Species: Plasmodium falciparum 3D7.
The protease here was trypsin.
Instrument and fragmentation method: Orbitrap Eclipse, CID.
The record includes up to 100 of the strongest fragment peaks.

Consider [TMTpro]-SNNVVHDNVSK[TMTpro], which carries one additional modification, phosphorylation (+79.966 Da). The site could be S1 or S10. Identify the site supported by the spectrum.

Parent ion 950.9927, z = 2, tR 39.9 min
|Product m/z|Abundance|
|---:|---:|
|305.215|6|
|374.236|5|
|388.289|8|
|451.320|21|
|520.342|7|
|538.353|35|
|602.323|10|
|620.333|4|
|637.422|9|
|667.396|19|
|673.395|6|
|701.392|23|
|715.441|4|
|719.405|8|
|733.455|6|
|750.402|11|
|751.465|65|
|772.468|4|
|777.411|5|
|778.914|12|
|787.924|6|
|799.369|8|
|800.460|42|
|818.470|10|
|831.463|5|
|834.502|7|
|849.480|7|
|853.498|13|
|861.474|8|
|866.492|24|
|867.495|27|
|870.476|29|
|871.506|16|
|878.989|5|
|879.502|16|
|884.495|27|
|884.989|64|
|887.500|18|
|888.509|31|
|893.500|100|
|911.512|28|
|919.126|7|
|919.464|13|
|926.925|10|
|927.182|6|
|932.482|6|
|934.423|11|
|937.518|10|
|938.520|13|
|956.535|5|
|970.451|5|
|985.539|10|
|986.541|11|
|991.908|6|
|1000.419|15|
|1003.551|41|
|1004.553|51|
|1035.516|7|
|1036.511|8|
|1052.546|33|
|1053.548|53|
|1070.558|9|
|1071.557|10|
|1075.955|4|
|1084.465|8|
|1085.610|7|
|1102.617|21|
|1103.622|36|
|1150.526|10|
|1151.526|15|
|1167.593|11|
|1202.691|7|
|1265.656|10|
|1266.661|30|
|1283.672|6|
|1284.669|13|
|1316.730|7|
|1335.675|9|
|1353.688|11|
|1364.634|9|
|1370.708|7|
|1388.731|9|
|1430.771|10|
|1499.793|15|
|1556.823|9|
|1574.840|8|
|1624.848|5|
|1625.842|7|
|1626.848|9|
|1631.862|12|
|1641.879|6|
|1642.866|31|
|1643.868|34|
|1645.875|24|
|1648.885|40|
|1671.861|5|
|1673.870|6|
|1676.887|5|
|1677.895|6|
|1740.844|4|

The modification sits at S1, so the peptide is [TMTpro]-S[Phospho]NNVVHDNVSK[TMTpro]. S1 accounts for y2+ at 538.353, y4+ at 751.465 and y6+ at 1003.551, which S10 cannot do.

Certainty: very strong
Labelled peaks: intact tag = 305.22 | y1+ = 451.32 | y2-H2O+ = 520.34 | y2+ = 538.35 | b3-H3PO4+ = 602.32 | y3+ = 637.42 | b4-H3PO4+ = 701.39 | y4-H2O+ = 733.46 | y4+ = 751.47 | b4+ = 799.37 | b5-H3PO4+ = 800.46 | y5+ = 866.49 | b6-H3PO4+ = 937.52 | y6-H2O+ = 985.54 | y6-H2O+ iso1 = 986.54 | y6+ = 1003.55 | y6+ iso1 = 1004.55 | b7-H3PO4+ = 1052.55 | y7+ = 1102.62 | b7+ = 1150.53 | b9-H3PO4+ = 1265.66